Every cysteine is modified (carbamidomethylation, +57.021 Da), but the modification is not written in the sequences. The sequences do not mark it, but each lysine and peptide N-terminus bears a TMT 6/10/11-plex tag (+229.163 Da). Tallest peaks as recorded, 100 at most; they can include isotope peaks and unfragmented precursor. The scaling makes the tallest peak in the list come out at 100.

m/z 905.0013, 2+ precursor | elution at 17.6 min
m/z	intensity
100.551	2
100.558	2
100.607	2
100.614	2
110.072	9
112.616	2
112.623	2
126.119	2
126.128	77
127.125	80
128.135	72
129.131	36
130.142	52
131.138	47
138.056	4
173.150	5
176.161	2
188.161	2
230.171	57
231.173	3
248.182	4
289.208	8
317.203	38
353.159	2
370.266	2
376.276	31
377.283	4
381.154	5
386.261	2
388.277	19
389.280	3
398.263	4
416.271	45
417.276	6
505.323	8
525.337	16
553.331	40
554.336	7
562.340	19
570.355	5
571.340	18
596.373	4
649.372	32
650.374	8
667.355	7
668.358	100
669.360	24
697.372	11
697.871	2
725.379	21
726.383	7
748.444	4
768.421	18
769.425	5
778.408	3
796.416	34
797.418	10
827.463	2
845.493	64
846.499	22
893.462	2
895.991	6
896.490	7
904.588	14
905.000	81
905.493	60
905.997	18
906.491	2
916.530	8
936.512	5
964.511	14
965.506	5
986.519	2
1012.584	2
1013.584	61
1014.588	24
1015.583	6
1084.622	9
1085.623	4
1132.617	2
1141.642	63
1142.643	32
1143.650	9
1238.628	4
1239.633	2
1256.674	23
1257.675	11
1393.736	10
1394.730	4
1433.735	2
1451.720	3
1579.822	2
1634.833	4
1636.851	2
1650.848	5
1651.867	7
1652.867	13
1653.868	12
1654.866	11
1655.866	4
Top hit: SVHN(deam)GAPAPVSGEK (prob. 99%)
Mods: deamidation on N4
Precursor error: +2.6 ppm
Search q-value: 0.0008
Measured neutral mass: 1807.988 Da
Order not shown by the fragments: none
Interpreted peaks: 110.072: imm H, 126.119: reporter, 126.128: reporter, 127.125: reporter, 128.135: reporter, 129.131: reporter, 130.142: reporter, 131.138: reporter, 230.171: whole tag, 231.173: whole tag M+1, 289.208: a1, 317.203: b1, 376.276: y1, 377.283: y1 M+1, 381.154: internal-HN(deam)GA, 388.277: a2, 389.280: a2 M+1, 398.263: b2-H2O, 416.271: b2, 417.276: b2 M+1, 505.323: y2, 525.337: a3, 553.331: b3, 554.336: b3 M+1, 562.340: y3, 649.372: y4, 650.374: y4 M+1, 668.358: b4, 669.360: b4 M+1, 697.372: y12²⁺, 697.871: y12²⁺ M+1, 725.379: b5, 726.383: b5 M+1, 748.444: y5, 768.421: a6, 769.425: a6 M+1, 778.408: b6-H2O, 796.416: b6, 797.418: b6 M+1, 845.493: y6, 846.499: y6 M+1, 893.462: b7, 895.991: precursor-H2O²⁺, 896.490: precursor-NH3²⁺, 905.000: precursor²⁺, 916.530: y7, 936.512: a8, 964.511: b8, 965.506: b8 M+1, 1013.584: y8, 1014.588: y8 M+1, 1015.583: y8 M+2, 1084.622: y9, 1085.623: y9 M+1, 1141.642: y10, 1142.643: y10 M+1, 1143.650: y10 M+2, 1256.674: y11, 1257.675: y11 M+1, 1393.736: y12, 1394.730: y12 M+1, 1433.735: b13

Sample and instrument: Sample source (organism): Homo sapiens. The sample: run type: fraction series; material: synovial tissue; mixed groups: rheumatoid arthritis pools and osteoarthritis pools; extract: high pH reversed-phase peptide fraction. The protease used was trypsin. Instrument and fragmentation method: Q Exactive, HCD.